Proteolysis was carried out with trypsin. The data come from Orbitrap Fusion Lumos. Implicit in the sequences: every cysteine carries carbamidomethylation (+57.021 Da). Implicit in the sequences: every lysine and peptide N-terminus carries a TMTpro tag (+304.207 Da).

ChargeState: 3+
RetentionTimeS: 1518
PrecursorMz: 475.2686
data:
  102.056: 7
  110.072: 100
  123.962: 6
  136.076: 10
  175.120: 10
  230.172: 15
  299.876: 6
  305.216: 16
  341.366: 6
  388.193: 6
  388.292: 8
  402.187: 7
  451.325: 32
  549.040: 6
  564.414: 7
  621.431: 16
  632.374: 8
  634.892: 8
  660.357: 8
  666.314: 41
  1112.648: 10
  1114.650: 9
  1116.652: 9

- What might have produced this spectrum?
  MDDHGLK, 95%

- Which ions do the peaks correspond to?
  110.072 H immonium, 666.314 b3, 451.325 y1, 305.216 cleaved tag, 621.431 y3, 402.187 b4++, 564.414 y2

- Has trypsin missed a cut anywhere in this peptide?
  No site was missed.

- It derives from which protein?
  Zinc finger CCCH-type antiviral protein 1 (Zc3hav1, Q3UPF5), residues 595 to 601.

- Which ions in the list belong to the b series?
  b3 and b4.